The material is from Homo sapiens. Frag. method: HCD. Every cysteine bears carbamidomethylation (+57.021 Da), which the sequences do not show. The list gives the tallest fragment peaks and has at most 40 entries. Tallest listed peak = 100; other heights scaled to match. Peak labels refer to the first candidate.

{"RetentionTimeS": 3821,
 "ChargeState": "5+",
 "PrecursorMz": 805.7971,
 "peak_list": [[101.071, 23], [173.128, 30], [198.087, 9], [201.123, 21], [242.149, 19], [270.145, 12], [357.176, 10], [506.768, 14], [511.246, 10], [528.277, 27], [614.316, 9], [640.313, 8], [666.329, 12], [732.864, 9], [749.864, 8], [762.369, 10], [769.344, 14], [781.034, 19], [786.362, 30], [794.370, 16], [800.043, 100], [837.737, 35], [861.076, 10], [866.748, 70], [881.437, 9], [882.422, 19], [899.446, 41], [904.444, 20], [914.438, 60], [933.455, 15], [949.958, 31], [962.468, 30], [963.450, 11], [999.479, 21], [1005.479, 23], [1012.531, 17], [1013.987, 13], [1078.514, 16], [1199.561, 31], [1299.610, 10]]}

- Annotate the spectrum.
  666.329 y(5), 732.864 y(12)++, 914.438 y(15)++, 949.958 y(16)++, 1013.987 y(17)++, 1078.514 y(18)++, 781.034 y(20)+++, 1199.561 y(21)++, 800.043 y(21)+++, 837.737 y(22)+++, 1299.610 y(23)++, 866.748 y(23)+++, 904.444 y(24)+++, 933.455 y(25)+++, 962.468 y(26)+++, 201.123 b(2), 528.277 b(5), 786.362 b(7), 899.446 b(8), 1012.531 b(9), 1005.479 y(17)-NH3++, 511.246 b(5)-NH3, 881.437 b(8)-H2O, 882.422 b(8)-NH3, 173.128 a(2), 242.149 int(LQ), 101.071 imm. Q

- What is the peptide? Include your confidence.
  LSNNVEELLQSSLSLGGQEQAPEHKQEQGVEHRQEP
Match probability: 99%

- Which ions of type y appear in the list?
  y5, y12, y15, y16, y17, y18, y20, y21, y22, y23, y24, y25 and y26.

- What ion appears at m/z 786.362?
  m/z 786.362 is assigned as b(7), that is, the first 7 residues (LSNNVEE), charge 1+.